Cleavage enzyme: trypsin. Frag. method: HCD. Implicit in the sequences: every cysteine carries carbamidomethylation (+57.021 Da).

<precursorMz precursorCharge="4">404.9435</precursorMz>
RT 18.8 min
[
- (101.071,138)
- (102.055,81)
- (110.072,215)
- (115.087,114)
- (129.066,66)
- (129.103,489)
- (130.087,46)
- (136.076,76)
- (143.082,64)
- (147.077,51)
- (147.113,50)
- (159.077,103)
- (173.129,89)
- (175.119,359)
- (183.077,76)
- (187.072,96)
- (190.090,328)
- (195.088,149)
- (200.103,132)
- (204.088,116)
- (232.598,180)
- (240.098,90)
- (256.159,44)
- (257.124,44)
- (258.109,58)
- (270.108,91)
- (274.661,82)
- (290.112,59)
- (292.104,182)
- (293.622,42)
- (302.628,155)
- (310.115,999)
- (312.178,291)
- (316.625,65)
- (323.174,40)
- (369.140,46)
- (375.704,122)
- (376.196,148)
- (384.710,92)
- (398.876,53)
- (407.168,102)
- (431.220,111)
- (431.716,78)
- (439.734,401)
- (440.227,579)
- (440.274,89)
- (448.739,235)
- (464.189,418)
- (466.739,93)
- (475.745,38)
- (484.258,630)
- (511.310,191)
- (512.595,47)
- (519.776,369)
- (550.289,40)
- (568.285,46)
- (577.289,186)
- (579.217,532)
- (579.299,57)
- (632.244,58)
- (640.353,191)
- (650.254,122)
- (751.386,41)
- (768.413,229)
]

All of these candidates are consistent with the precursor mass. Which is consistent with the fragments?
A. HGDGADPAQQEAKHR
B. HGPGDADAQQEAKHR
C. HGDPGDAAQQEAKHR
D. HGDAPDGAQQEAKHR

Result: C, HGDPGDAAQQEAKHR.

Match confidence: 99%
Annotated peaks: y1 175.119, y2 312.178, y3 440.274, y4 511.310, y4 2+ 256.159, y5 640.353, y6 768.413, y6 2+ 384.710, y7 2+ 448.739, y8 2+ 484.258, y8 3+ 323.174, y9 2+ 519.776, y10 2+ 577.289, b2 195.088, b3 310.115, b4 407.168, b4 2+ 204.088, b5 464.189, b5 2+ 232.598, b6 579.217, b6 2+ 290.112, b7 650.254, y6-NH3 751.386, y6-H2O 2+ 375.704, y6-NH3 2+ 376.196, y7-H2O 2+ 439.734, y7-NH3 2+ 440.227, y8-NH3 2+ 475.745, y10-H2O 2+ 568.285, b3-H2O 292.104, b7-H2O 632.244, b7-H2O 2+ 316.625, internal AA-CO 115.087, internal AA 143.082, internal DA-CO 159.077, internal DA 187.072, internal AQ 200.103, internal QE-H2O 240.098, internal QQ 257.124, internal QE 258.109, internal GDP 270.108, imm(Q) 101.071, imm(E) 102.055, imm(H) 110.072